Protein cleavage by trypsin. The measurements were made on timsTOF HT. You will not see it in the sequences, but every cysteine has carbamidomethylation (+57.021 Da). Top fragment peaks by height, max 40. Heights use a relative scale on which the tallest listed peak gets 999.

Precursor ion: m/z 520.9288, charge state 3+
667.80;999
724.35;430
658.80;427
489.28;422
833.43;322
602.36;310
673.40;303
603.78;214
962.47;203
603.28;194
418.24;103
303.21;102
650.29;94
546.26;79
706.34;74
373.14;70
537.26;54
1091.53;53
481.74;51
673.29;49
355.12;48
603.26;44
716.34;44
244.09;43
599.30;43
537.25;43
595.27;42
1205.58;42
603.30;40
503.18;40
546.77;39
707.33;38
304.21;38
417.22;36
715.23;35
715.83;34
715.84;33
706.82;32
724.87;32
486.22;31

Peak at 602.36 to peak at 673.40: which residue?
The two peaks differ by 71.04; this matches alanine (A), residue mass 71.04.

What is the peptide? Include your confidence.
IIENEECALADRK
ID confidence: almost certain, 99%

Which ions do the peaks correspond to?
303.21 y2 | 355.12 int ENE-H2O | 373.14 int ENE | 417.22 y7^2 | 418.24 y3 | 481.74 y8^2 | 489.28 y4 | 537.25 y9-H2O^2 | 546.26 y9^2 | 599.30 b5 | 602.36 y5 | 603.28 y10^2 | 603.78 y10^2 isotope | 658.80 y11-H2O^2 | 667.80 y11^2 | 673.40 y6 | 715.83 y12-NH3^2 | 724.35 y12^2 | 833.43 y7 | 962.47 y8